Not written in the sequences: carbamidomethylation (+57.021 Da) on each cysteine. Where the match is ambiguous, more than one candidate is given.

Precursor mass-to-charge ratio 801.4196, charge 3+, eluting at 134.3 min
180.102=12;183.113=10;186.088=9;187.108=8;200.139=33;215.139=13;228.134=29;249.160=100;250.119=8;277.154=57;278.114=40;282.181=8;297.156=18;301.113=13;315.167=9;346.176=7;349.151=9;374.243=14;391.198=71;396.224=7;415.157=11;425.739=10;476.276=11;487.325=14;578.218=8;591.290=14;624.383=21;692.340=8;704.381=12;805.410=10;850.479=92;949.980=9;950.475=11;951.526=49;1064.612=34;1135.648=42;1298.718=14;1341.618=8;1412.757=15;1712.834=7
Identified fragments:
* 374.243 = y3
* 487.325 = y4
* 624.383 = y5
* 850.479 = y7
* 425.739 = y7^2
* 951.526 = y8
* 1064.612 = y9
* 1135.648 = y10
* 1298.718 = y11
* 1412.757 = y12
* 949.980 = y17^2
* 277.154 = b2
* 391.198 = b3
* 805.410 = b7
* 249.160 = a2
* 186.088 = int. GQ
* 187.108 = int. SV
* 200.139 = int. NL-CO
* 215.139 = int. LT
* 228.134 = int. NL
* 250.119 = int. YN-CO
* 278.114 = int. YN
* 297.156 = int. NLS-H2O
* 301.113 = int. DGQ
* 315.167 = int. NLS
* 349.151 = int. NYA
* 415.157 = int. DGQN
* 591.290 = int. PEHLN
* 950.475 = y17^2 iso1
Best hit: LYNLSVDGQNYALTPEHLNIK
How sure: near certain, 99%
Modifications: none
Molecular formula: C108H168N28O34
Mass error: +3.8 ppm
Backbone bonds with an ion: 13 of 20
Source protein: Glycine--tRNA ligase (gars-1, Q10039)
Position in protein: 549-569
Species: Caenorhabditis elegans
Observed mass: 2401.237 Da

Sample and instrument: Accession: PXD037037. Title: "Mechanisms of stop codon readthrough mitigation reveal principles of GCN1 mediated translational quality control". Species listed for the study: Caenorhabditis elegans and Homo sapiens. Peptides were generated by digestion with trypsin. The measurements used Q Exactive HF as the mass spectrometer and HCD for fragmentation.